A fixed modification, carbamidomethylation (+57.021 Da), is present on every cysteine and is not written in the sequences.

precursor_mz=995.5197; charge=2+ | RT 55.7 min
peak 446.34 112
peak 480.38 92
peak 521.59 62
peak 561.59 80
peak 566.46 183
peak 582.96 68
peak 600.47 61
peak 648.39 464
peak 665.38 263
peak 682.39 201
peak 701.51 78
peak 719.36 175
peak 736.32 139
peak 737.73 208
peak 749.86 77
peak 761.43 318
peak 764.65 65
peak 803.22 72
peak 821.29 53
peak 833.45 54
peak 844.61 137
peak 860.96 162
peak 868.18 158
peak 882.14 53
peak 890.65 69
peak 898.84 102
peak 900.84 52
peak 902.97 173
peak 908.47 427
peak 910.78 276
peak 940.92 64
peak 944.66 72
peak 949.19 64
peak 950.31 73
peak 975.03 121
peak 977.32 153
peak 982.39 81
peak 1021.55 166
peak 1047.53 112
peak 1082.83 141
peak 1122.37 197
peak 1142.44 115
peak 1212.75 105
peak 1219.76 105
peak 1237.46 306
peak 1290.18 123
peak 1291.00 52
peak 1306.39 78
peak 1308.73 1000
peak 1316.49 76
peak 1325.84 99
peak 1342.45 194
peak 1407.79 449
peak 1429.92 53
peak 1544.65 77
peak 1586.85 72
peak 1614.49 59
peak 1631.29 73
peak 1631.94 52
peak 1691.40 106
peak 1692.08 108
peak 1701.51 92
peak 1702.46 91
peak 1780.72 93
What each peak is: y4 446.34; y6 +SD 648.39; y7 +L 761.43; y8 +M(+15.99) 908.47; y9 +I 1021.55; y10 +T 1122.37; y11 +D 1237.46; y12 +A 1308.73; y13 +V 1407.79; y16 +GNL 1692.08; y17++ +I 902.97; b7 682.39; b11 1082.83; b14 +M(+15.99)LS 1429.92; b15 +D 1544.65; b16 +S 1631.94; y8-H2O 890.65; y11-H2O 1219.76; b6-NH3 566.46; b7-NH3 665.38; b8-NH3 736.32; b12-NH3 1212.75; b13-NH3 1325.84
Possible sequences:
* NAIGNLVADTIM(+15.99)LSDSAIR: 99%
Chemical formula: C83H144N24O30S | Monoisotopic mass: 1989.0201 Da | Matched intensity: 56% | Cleavages seen: 13 of 18 | Residues the ladder does not order: N1-A2, G4-L6, A17-R19

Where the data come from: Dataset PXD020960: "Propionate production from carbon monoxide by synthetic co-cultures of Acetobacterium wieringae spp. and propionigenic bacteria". The study covers Acetobacterium wieringae and Anaerotignum neopropionicum DSM 3847. Sample conditions: strain: Acetobacterium wieringae strain JM + Anaerotignum neopropionicum DSM 3847; material: cell pellet; treatment: carbon monoxide with 20 mM acetate; medium: basal medium with 1 mM formate, 0.1 g/L yeast extract, 20 mM acetate, CO/N2/CO2 (50:30:20) headspace; time: day 4; extract: SDS lysate, in-gel trypsin digest; fraction: gel slice 1. The proteins had been digested by trypsin. MS/MS on LTQ Orbitrap, fragmentation by CID. Fragment m/z values are accurate only to about 0.5.